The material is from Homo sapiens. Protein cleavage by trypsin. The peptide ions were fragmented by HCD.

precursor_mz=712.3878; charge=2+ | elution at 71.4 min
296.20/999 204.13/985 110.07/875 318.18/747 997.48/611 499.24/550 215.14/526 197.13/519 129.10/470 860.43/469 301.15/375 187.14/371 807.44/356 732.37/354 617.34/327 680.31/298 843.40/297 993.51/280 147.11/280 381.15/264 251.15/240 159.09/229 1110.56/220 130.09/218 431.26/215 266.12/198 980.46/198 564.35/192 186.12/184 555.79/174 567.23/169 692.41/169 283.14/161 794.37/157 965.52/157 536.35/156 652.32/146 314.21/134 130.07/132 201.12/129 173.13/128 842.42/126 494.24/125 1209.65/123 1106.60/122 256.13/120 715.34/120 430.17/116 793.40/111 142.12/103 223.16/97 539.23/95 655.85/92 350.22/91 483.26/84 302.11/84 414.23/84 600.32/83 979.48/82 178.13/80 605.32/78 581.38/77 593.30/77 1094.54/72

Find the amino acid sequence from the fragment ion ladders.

Charge 2+ and m/z 712.3878 put the neutral mass of the precursor at 1422.761 Da.

y series, reading in from the C-terminus, initial value water plus a proton (19.018):
y1 147.11: +128.09 = K
y2 204.13: +57.02 = G
y3 318.18: +114.05 = N
y4 431.26: +113.08 = L/I
y5 617.34: +186.08 = W
y6 732.37: +115.03 = D
y7 860.43: +128.06 = Q
y8 997.48: +137.05 = H
y9 1110.56: +113.08 = L/I
y10 1209.65: +99.09 = V
Mass difference, last y ion to MH+: 214.12 = a gap, perhaps L/I + T

b ions: N-terminus first, starting mass one proton (1.007):
b2 215.14: +214.13 = a gap, perhaps L/I + T
b3 314.21: +99.07 = V
b5 564.35: +250.14 = a gap, perhaps H + L/I
b6 692.41: +128.06 = Q
b7 807.44: +115.03 = D
b8 993.51: +186.07 = W
b9 1106.60: +113.09 = L/I
MH+ - H2O - last b ion: 299.16 = a gap, perhaps L/I + W

From these steps alone: <gap 214.13>VLHQDWLNGK. I and L are not distinguished.

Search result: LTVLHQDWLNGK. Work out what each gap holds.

- LT: calculated 214.132, observed 214.13
Peptide mass: 1422.762 Da (calculated).

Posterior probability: 0.99
What each peak is: 296.20 is b3-H2O; 204.13 is y2; 110.07 is imm. H; 318.18 is y3; 997.48 is y8; 499.24 is y8 2+; 215.14 is b2; 197.13 is b2-H2O; 129.10 is y1-H2O; 860.43 is y7; 301.15 is y3-NH3; 187.14 is a2; 807.44 is b7; 732.37 is y6; 617.34 is y5; 843.40 is y7-NH3; 993.51 is b8; 147.11 is y1; 381.15 is internal HQD; 251.15 is internal LH; 159.09 is imm. W; 1110.56 is y9; 130.09 is y1-NH3; 431.26 is y4; 266.12 is internal HQ; 980.46 is y8-NH3; 564.35 is b5; 186.12 is y2-H2O; 555.79 is y9 2+; 567.23 is internal HQDW; 692.41 is b6; 965.52 is a8; 536.35 is a5; 314.21 is b3; 201.12 is internal TV; 173.13 is internal TV-CO; 842.42 is y7-H2O; 494.24 is internal LHQD; 1209.65 is y10; 1106.60 is b9; 715.34 is y6-NH3; 430.17 is internal QDW; 223.16 is internal LH-CO; 655.85 is y11 2+; 350.22 is internal VLH; 302.11 is internal DW; 414.23 is y4-NH3; 600.32 is y5-NH3; 979.48 is y8-H2O; 605.32 is y10 2+